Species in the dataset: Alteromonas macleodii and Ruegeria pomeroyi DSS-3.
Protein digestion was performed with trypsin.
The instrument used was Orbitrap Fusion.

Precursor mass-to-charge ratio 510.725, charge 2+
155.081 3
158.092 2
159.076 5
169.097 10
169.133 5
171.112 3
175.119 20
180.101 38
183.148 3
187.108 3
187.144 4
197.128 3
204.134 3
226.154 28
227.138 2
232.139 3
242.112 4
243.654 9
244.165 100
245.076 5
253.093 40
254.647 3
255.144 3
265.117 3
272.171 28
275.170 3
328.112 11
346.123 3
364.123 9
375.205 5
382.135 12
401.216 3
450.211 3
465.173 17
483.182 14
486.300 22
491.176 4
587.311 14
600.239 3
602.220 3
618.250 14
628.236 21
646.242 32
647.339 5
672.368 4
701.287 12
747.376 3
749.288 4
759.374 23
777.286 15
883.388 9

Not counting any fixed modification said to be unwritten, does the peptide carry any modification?
The answer is no.

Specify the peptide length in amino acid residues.
The peptide has 8 residues.

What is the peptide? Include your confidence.
- HDETYMPK - 99%

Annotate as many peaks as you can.
226.154 y2-H2O | 227.138 y2-NH3 | 244.165 y2 | 245.076 internal-DE | 253.093 b2 | 265.117 internal-TY | 328.112 internal-DET-H2O | 346.123 internal-DET | 364.123 b3-H2O | 375.205 y3 | 382.135 b3 | 465.173 b4-H2O | 483.182 b4 | 618.250 a5 | 628.236 b5-H2O | 646.242 b5 | 749.288 a6 | 777.286 b6 | 883.388 y7

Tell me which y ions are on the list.
y2, y3 and y7.

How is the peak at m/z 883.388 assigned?
For m/z 883.388, the assignment is y7: the last 7 residues (DETYMPK), charge 1+.